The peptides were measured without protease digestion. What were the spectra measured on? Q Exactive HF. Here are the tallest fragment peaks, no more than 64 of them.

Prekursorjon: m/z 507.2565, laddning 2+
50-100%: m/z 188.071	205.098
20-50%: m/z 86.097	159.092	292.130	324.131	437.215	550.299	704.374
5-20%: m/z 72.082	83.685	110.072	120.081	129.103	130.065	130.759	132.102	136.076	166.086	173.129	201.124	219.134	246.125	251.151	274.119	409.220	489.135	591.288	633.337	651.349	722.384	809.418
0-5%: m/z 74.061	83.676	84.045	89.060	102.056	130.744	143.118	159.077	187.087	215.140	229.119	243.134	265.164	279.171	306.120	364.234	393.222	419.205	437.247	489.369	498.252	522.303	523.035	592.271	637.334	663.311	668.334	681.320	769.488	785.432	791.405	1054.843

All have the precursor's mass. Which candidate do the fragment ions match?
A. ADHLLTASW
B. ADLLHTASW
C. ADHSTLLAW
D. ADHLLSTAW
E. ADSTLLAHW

ADHLLTASW, choice A.

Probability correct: 99%
Matched peaks: 205.098 y1, 86.097 immonium L/I, 292.130 y2, 437.215 b4, 159.092 immonium W, 324.131 b3, 550.299 b5, 704.374 b7-H2O, 633.337 b6-H2O, 651.349 b6, 722.384 b7, 110.072 immonium H, 809.418 b8, 409.220 a4, 251.151 internal-HL, 274.119 y2-H2O, 306.120 b3-H2O, 522.303 a5, 419.205 b4-H2O, 187.087 y1-H2O, 791.405 b8-H2O, 215.140 internal-LT, 159.077 a2, 364.234 internal-HLL, 498.252 precursor-H2O++, 74.061 immonium T